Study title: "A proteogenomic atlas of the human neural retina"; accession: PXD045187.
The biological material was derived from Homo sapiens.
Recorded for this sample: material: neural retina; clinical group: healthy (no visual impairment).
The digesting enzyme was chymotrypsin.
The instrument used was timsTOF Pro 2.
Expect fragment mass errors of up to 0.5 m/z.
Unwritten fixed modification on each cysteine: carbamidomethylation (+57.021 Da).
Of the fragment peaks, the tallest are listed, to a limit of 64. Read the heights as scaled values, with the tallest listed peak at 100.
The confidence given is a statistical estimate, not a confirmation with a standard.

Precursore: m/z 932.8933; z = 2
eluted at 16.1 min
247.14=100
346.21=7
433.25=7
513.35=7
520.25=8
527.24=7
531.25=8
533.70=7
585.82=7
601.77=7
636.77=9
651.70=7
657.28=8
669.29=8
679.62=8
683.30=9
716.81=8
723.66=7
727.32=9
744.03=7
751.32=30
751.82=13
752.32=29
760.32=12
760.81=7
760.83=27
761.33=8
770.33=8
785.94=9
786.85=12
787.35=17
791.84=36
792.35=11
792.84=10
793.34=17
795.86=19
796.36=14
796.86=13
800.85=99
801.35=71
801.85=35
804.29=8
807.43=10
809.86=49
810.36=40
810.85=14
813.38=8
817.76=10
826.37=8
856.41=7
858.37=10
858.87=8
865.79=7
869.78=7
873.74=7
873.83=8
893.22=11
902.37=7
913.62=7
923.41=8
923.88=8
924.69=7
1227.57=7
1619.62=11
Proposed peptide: TESTTSDASEHASQSVPM - confident
Modified residues: none
Elemental formula: C73H117N21O34S
Share of listed intensity explained: 24%
Bonds covered: 8 of 17
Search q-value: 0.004
Protein match: Nucleoprotein TPR (TPR, P12270)
Neutral mass: 1863.772 Da
Termini: one end was not made by the enzyme
Ion assignments: 247.14 (y2); 346.21 (y3); 433.25 (y4); 520.25 (b5); 716.81 (b14^2); 760.32 (b15^2); 793.34 (b8); 809.86 (b16^2); 817.76 (y16^2); 856.41 (y8); 858.37 (b17^2); 923.88 (parent-18^2)